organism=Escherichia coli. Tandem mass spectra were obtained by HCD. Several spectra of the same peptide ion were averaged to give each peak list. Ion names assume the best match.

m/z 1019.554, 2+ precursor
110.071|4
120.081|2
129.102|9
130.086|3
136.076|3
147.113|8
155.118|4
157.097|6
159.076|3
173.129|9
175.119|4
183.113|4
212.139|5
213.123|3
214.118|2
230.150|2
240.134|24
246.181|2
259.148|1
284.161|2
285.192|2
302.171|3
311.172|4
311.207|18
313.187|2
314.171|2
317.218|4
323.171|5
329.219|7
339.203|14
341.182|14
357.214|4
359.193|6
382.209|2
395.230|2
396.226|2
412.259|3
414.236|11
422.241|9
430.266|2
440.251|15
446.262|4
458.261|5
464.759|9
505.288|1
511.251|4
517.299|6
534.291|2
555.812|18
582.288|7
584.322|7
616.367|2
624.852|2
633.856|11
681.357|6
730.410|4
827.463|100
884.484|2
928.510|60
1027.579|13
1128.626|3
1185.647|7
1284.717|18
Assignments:
  147.11 y(1)+ +K
  246.18 y(2)+ +V
  317.22 y(3)+ +A
  446.26 y(4)+ +E
  517.30 y(5)+ +A
  616.37 y(6)+ +V
  730.41 y(7)+ +N
  827.46 y(8)+ +P
  928.51 y(9)+ +T
  1027.58 y(10)+ +V
  1128.63 y(11)+ +T
  1185.65 y(12)+ +G
  1284.72 y(13)+ +V
  129.10 y(1)-H2O+
  130.09 y(1)-NH3+
  505.29 y(10)-H2O++
  584.32 y(12)-H2O++
  633.86 y(13)-H2O++
  157.10 VG internal
  159.08 GT internal
  214.12 NV internal
  284.16 TVT-H2O internal
  285.19 KVG internal
  302.17 TVT internal
  311.17 PNV internal
  357.21 VGTV internal
  359.19 GTVT internal
  382.21 PNVA internal
  511.25 PNVAE internal
  582.29 PNVAEA internal
Interpretation: GLM[Oxidation]PNPKVGTVTPNVAEAVK, 95%
Modified residues: oxidation on M3; Monoisotopic mass: 2037.0929 Da; Matched intensity: 59%; From protein: Large ribosomal subunit protein uL1 (rplA, P0A7L0); Protein positions: 135-154; Organism: Escherichia coli